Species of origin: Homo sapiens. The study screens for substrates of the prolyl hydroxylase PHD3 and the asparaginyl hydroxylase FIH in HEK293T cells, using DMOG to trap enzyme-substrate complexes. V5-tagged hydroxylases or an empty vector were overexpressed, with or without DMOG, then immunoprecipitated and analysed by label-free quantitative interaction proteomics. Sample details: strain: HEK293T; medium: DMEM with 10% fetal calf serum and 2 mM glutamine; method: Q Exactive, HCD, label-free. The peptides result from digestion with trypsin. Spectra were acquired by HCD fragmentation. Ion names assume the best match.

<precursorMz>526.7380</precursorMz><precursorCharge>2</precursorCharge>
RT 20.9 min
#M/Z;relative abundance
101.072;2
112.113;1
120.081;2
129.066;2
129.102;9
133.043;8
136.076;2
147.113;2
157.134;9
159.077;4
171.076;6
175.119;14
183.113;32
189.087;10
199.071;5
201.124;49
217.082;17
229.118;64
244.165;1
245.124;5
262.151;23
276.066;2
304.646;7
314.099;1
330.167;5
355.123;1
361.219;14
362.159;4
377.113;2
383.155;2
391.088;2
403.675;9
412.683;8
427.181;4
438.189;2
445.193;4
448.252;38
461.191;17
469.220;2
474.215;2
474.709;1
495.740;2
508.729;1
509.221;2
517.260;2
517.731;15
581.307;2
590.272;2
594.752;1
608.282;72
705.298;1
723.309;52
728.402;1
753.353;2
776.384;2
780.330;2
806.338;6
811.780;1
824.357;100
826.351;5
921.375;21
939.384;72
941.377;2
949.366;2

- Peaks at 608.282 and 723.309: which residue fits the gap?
  That is a gap of 115.027, so it matches aspartate (D) (residue mass 115.027).

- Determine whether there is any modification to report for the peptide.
  Yes. Modification entry: carbamidomethylation on C5.

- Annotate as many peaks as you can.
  [(175.119, "y1 +R"), (262.151, "y2 +S"), (361.219, "y3 +V"), (448.252, "y4 +S"), (608.282, "y5 +C[Carbamidomethyl]"), (304.646, "y5++"), (723.309, "y6 +D"), (362.159, "y6++"), (824.357, "y7 +T"), (412.683, "y7++"), (939.384, "y8 +D"), (229.118, "b2 +LD"), (330.167, "b3 +T"), (445.193, "b4 +D"), (245.124, "y2-NH3"), (590.272, "y5-H2O"), (705.298, "y6-H2O"), (403.675, "y7-H2O++"), (921.375, "y8-H2O"), (461.191, "y8-H2O++"), (427.181, "b4-H2O"), (201.124, "a2"), (517.731, "parent-H2O++"), (189.087, "int. DT-CO"), (199.071, "int. DT-H2O"), (217.082, "int. DT"), (276.066, "int. DC[Carbamidomethyl]"), (377.113, "int. TDC[Carbamidomethyl]"), (133.043, "immonium C(cam)")]

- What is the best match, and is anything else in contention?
  1. LDTDC[Carbamidomethyl]SVSR: 0.99

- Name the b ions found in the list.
  b2, b3 and b4.

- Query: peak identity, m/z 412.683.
  m/z 412.683 is due to y7++, that is, the last 7 residues (TDCSVSR), charge 2+.